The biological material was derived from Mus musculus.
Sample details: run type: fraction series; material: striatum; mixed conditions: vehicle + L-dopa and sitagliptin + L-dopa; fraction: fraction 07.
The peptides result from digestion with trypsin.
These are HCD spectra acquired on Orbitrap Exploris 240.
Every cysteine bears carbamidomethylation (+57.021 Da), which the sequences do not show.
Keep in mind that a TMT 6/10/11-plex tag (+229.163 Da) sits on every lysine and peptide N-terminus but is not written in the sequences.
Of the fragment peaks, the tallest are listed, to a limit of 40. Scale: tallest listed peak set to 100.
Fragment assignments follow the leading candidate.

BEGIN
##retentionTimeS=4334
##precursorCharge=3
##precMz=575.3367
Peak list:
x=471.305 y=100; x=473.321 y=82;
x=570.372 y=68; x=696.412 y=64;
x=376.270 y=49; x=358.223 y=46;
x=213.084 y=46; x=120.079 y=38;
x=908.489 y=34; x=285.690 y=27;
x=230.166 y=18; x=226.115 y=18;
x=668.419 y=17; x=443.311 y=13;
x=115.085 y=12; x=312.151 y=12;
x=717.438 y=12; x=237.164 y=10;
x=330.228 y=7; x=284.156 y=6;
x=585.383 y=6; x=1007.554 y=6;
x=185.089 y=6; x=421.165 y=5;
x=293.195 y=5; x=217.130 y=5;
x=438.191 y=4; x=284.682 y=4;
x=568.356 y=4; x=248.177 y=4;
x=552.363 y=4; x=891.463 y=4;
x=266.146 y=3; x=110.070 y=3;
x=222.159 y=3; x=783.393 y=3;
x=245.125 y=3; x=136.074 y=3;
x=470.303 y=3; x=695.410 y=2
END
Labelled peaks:
376.27 → y1
473.32 → y2
237.16 → y2²⁺
570.37 → y3
285.69 → y3²⁺
717.44 → y4
358.22 → b1
471.31 → b2
568.36 → b3
696.41 → b4
908.49 → b6
1007.55 → b7
552.36 → y3-H2O
891.46 → b6-NH3
330.23 → a1
443.31 → a2
668.42 → a4
185.09 → internal PD-CO
213.08 → internal PD
217.13 → internal FP-CO
226.12 → internal PQ
245.13 → internal FP
312.15 → internal PDV
438.19 → internal PQPD
120.08 → immonium F
230.17 → intact tag
Possible sequences:
- QIPQPDVFPPK, 0.99
Chemical formula: C76[13C]8H132N16[15N]2O20
Calculated mass: 1723.0074 Da
Protein match: Plasma membrane calcium-transporting ATPase 4 (Atp2b4, Q6Q477)
Species: Mus musculus
Measured neutral mass: 1722.988 Da